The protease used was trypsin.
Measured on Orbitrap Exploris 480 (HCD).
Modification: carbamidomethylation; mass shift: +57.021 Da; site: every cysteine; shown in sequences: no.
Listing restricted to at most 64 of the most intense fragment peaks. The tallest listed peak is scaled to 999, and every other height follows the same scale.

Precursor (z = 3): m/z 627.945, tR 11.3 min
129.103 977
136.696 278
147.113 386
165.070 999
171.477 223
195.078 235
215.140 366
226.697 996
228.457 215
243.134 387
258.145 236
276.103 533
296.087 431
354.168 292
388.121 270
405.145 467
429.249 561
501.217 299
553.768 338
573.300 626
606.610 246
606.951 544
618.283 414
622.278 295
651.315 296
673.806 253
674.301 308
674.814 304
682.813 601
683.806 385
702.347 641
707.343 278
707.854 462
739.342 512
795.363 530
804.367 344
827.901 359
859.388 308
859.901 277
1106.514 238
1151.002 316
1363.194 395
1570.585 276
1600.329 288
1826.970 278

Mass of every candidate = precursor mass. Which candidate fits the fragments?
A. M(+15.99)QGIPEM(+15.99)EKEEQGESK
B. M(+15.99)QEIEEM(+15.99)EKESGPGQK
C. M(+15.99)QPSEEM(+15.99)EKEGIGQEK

B. Matched b and y ions per candidate: 2 for A, 11 for B and 2 for C.

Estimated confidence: 99%
Interpreted peaks: {"147.113": "y1+", "429.249": "y4+", "573.300": "y6+", "702.347": "y7+", "1106.514": "y10+", "553.768": "y10++", "618.283": "y11++", "682.813": "y12++", "739.342": "y13++", "276.103": "b2+", "405.145": "b3+", "129.103": "y1-H2O+", "258.145": "y2-NH3+", "673.806": "y12-H2O++", "674.301": "y12-NH3++", "795.363": "y14-NH3++", "859.388": "y15-NH3++", "388.121": "b3-NH3+", "606.610": "parent-CH4SO+++", "622.278": "parent-NH3+++", "215.140": "int EI-CO", "243.134": "int EI", "501.217": "int EIEE"}